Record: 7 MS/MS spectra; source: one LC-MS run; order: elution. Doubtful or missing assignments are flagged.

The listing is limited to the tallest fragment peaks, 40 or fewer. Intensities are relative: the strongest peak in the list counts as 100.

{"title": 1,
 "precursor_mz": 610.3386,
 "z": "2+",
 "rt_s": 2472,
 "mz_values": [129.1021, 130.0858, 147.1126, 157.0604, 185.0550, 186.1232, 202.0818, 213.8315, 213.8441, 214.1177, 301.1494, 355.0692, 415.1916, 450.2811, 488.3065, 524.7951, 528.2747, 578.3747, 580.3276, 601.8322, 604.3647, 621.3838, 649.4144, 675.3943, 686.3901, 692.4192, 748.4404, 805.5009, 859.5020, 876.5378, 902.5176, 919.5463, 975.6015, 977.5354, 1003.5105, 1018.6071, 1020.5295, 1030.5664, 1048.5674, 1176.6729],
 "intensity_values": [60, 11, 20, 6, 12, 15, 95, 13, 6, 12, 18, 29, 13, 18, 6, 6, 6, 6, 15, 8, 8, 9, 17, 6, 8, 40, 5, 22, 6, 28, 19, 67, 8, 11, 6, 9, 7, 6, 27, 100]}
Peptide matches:
#1 K[Acetyl]AMEIISEKK as its M+1 isotope (0.75)
Neutral mass: 1218.663 Da (M+1 peak)
Matched peaks:
129.1021 → y1-H2O
130.0858 → y1-NH3
147.1126 → y1
524.7951 → y9++
528.2747 → b9-NH3++
604.3647 → y5
977.5354 → y8
1030.5664 → y9-H2O
1048.5674 → y9

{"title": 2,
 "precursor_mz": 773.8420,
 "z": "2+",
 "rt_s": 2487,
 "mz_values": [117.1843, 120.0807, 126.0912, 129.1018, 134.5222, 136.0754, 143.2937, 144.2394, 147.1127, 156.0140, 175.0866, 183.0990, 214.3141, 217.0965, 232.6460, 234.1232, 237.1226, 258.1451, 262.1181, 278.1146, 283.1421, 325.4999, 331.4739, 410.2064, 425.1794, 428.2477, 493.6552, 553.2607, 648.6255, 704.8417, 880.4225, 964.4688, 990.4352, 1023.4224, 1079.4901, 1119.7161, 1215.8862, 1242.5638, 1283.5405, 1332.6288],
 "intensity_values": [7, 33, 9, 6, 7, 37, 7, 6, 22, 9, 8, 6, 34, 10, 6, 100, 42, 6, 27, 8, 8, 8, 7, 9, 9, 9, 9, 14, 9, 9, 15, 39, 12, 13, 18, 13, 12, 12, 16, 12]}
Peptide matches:
#1 NFYDGPEK[Acetyl]NYEK as its M+1 isotope (0.45)
Neutral mass: 1545.669 Da (M+1 peak)
Matched peaks:
120.0807 → imm. F
126.0912 → imm. K(ac)-NH3
129.1018 → y1-H2O
136.0754 → imm. Y
147.1127 → y1
234.1232 → a2
258.1451 → y2-H2O
262.1181 → b2
425.1794 → b3
553.2607 → y4

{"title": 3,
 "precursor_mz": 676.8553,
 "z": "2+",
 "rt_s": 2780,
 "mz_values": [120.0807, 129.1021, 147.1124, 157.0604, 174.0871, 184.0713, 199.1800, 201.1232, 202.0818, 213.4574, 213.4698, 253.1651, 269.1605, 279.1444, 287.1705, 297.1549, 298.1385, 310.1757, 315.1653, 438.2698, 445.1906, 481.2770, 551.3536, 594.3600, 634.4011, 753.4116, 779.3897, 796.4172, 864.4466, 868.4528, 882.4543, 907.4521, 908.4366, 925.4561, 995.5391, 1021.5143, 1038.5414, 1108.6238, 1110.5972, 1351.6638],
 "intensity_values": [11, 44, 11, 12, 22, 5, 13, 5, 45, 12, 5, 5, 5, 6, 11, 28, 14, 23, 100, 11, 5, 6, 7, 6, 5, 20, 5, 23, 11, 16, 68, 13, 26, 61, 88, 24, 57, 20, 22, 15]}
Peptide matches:
#1 NSLIESDLK[Carbamyl]YK (0.85)
Neutral mass: 1351.696 Da
Order not shown by the fragments: N1-S2, S6-D7
Matched peaks:
129.1021 → y1-H2O
147.1124 → y1
174.0871 → a2
184.0713 → b2-H2O
201.1232 → int(SL)
202.0818 → b2
287.1705 → a3
297.1549 → b3-H2O
298.1385 → b3-NH3
310.1757 → y2
315.1653 → b3
445.1906 → int(IESD)
481.2770 → y3
594.3600 → y4
779.3897 → y6-NH3
796.4172 → y6
907.4521 → y7-H2O
908.4366 → y7-NH3
925.4561 → y7
1021.5143 → y8-NH3
1038.5414 → y8

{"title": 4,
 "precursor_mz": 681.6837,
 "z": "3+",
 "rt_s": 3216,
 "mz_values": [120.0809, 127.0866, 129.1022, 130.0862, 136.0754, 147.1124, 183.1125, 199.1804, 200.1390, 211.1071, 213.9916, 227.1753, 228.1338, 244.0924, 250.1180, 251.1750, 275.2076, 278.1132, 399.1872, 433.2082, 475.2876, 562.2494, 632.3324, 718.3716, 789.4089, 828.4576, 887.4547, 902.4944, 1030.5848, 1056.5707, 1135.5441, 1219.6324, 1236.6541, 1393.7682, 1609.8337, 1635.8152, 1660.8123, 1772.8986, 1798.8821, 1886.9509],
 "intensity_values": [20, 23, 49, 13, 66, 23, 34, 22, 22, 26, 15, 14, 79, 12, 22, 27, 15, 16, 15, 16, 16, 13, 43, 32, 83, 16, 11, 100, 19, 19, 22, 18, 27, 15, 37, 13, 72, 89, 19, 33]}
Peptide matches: no reliable match
Neutral mass: 2042.029 Da

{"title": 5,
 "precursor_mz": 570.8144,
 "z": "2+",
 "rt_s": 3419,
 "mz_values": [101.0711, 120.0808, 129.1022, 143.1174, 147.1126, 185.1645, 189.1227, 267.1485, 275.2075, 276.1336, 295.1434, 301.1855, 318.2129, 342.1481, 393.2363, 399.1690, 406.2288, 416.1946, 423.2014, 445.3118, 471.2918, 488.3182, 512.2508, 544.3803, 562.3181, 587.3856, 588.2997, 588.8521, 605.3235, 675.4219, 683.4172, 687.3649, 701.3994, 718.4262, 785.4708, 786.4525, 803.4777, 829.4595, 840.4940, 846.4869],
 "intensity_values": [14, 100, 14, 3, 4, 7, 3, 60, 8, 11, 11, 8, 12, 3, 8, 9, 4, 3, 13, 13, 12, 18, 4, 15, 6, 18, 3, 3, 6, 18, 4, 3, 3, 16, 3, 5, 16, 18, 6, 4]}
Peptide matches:
#1 FFQMVGLK[Carbamyl]K (0.90)
Neutral mass: 1139.614 Da
Order not shown by the fragments: G6-L7
Matched peaks:
101.0711 → imm. Q
120.0808 → imm. F
129.1022 → y1-H2O
147.1126 → y1
267.1485 → a2
276.1336 → int(FQ)
295.1434 → b2
301.1855 → y2-NH3
318.2129 → y2
416.1946 → int(QMVG)
423.2014 → b3
471.2918 → y4-NH3
488.3182 → y4
587.3856 → y5
701.3994 → y6-NH3
718.4262 → y6
829.4595 → y7-NH3
846.4869 → y7

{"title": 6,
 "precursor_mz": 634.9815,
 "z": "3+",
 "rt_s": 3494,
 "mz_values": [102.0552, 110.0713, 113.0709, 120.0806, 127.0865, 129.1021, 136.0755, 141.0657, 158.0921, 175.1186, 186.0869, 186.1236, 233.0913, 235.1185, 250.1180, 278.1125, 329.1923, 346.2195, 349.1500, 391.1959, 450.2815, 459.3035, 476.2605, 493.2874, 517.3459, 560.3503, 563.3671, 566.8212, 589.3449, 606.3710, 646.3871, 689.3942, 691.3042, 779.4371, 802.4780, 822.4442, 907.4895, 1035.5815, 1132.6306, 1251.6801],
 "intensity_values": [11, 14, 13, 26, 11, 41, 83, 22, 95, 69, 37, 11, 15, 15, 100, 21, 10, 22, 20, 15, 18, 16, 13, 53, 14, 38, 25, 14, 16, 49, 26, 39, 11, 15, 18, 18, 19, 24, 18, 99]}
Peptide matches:
#1 NYLGK[Acetyl]DAGFDSEIFKR as its M+1 isotope (0.75)
Neutral mass: 1901.923 Da (M+1 peak)
Matched peaks:
102.0552 → imm. E
120.0806 → imm. F
136.0755 → imm. Y
158.0921 → y1-NH3
175.1186 → y1
250.1180 → a2
278.1125 → b2
391.1959 → b3
450.2815 → y3
563.3671 → y4
779.4371 → y6

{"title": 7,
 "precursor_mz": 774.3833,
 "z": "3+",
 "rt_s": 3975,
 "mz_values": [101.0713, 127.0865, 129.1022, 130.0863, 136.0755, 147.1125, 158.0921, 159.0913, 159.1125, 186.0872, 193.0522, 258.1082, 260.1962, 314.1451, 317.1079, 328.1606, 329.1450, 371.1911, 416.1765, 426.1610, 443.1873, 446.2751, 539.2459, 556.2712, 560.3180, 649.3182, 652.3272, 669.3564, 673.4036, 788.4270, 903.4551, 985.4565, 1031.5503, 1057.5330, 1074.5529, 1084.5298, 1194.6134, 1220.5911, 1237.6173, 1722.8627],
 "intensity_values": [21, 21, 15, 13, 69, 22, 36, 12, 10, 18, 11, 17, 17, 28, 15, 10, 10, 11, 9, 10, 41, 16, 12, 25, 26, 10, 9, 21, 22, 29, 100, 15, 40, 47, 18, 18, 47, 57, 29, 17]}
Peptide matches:
#1 NAQEILSDNVYK[Acetyl]DDLNWLK as its M+1 isotope (0.99)
Neutral mass: 2320.128 Da (M+1 peak)
Order not shown by the fragments: N1-A2, S7-N9, Y11-K12
Matched peaks:
101.0713 → imm. Q
129.1022 → y1-H2O
130.0863 → y1-NH3
136.0755 → imm. Y
147.1125 → y1
158.0921 → a2
159.0913 → imm. W
186.0872 → b2
258.1082 → int(QE)
260.1962 → y2
314.1451 → b3
317.1079 → int(SDN)
329.1450 → int(AQE)
371.1911 → int(QEI)
416.1765 → int(SDNV)
426.1610 → b4-NH3
443.1873 → b4
446.2751 → y3
539.2459 → b5-NH3
556.2712 → b5
560.3180 → y4
652.3272 → b6-NH3
669.3564 → b6
673.4036 → y5
788.4270 → y6
903.4551 → y7
985.4565 → b9
1084.5298 → b10

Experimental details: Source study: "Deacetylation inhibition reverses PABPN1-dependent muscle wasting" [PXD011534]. The specimen is from Mus musculus. The sample: genotype: PABPN1 knockdown (shRNA); extract: acetyl-lysine peptide enrichment. Cleaved with trypsin. Tandem mass spectra were obtained on Q Exactive.